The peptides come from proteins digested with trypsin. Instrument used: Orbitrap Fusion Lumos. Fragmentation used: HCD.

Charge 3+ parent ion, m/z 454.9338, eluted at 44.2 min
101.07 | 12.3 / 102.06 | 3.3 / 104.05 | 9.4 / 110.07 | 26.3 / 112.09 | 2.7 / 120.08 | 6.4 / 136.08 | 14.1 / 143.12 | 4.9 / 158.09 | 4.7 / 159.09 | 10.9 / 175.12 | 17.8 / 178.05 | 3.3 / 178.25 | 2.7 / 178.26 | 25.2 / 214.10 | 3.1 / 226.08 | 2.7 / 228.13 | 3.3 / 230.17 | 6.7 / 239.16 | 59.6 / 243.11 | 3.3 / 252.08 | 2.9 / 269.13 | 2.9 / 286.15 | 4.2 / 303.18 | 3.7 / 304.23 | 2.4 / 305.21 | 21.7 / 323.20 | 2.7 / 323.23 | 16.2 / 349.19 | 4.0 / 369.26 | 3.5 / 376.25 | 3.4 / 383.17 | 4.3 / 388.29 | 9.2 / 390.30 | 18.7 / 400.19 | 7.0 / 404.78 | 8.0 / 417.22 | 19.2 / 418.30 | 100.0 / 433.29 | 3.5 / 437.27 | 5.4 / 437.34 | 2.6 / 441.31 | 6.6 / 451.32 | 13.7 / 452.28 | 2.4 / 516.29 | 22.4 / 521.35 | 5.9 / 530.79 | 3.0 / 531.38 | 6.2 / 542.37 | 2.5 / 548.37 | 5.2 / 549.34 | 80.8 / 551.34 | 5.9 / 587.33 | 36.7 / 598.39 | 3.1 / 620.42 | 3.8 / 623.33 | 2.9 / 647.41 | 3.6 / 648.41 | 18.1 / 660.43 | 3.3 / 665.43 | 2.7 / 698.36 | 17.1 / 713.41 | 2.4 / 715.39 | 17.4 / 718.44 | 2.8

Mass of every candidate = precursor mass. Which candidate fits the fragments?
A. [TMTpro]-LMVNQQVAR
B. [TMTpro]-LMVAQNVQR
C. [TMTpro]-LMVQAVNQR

[TMTpro]-LMVQAVNQR, choice C.

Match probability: 0.99
Fragment ions: 175.12 = y1 | 303.18 = y2 | 417.22 = y3 | 516.29 = y4 | 587.33 = y5 | 715.39 = y6 | 418.30 = b1 | 549.34 = b2 | 648.41 = b3 | 158.09 = y1-NH3 | 286.15 = y2-NH3 | 400.19 = y3-NH3 | 698.36 = y6-NH3 | 390.30 = a1 | 521.35 = a2 | 620.42 = a3 | 228.13 = internal-VQ | 243.11 = internal-NQ | 101.07 = imm Q | 104.05 = imm M | 112.09 = imm R-NH3 | 305.21 = whole tag